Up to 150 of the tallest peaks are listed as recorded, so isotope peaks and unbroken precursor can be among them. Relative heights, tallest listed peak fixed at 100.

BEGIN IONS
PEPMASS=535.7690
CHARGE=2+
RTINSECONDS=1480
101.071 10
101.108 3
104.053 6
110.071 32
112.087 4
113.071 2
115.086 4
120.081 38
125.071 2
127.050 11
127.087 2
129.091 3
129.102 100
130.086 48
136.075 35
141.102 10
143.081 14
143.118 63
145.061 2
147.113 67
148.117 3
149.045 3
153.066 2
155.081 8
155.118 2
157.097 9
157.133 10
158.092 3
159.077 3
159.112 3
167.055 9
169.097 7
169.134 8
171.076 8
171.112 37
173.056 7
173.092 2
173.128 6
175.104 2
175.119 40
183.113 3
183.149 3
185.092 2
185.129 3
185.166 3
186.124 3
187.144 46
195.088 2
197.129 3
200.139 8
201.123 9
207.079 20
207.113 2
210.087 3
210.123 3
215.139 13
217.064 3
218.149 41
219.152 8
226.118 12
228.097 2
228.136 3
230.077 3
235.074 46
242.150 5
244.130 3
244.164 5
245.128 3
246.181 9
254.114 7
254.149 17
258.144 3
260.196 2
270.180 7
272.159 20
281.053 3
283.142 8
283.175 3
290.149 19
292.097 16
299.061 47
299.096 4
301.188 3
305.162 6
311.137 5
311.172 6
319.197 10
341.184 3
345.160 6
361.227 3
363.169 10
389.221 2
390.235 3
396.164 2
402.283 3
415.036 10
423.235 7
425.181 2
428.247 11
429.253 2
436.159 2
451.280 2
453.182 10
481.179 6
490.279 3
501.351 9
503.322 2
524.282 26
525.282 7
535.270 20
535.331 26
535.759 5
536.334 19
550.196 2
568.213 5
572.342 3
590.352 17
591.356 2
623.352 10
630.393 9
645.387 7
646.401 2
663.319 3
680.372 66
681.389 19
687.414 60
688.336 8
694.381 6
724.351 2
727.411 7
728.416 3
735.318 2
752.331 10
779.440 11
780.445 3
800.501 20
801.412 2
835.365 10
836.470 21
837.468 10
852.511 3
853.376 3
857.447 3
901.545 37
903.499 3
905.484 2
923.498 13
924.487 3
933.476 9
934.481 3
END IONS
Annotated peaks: 147.113 y1, 218.149 y2, 319.197 y3, 390.235 y4, 503.322 y5, 590.352 y6, 727.411 y7, 173.056 b2, 230.077 b3, 481.179 b5, 568.213 b6, 752.331 b8, 853.376 b9, 129.102 y1-H2O, 130.086 y1-NH3, 200.139 y2-H2O, 201.123 y2-NH3, 301.188 y3-H2O, 572.342 y6-H2O, 550.196 b6-H2O, 835.365 b9-H2O, 145.061 a2, 453.182 a5, 101.108 Imm-K, 110.071 Imm-H, 148.117 y1 isotope, 219.152 y2 isotope, 591.356 y6 isotope, 728.416 y7 isotope
Peptide call: GDGNHSLATAK
Estimated confidence: high, 90%
Calculated mass: 1069.5152 Da
Error: +7.7 ppm
Backbone bonds with an ion: 9 of 10
Measured neutral mass: 1069.523 Da
Cleavage: one end was not made by the enzyme
Residues whose order the peaks leave open: G1-D2

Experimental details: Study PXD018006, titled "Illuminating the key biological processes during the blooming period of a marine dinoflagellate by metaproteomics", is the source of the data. Sample source (organism): Prorocentrum donghaiense. Sample details: material: cells (field phytoplankton); setting: coastal sea, dinoflagellate bloom area; extract: tryptic peptides, high-pH reversed-phase fraction. The sample was digested using trypsin. Mass spectrometer Q Exactive HF, fragmentation HCD.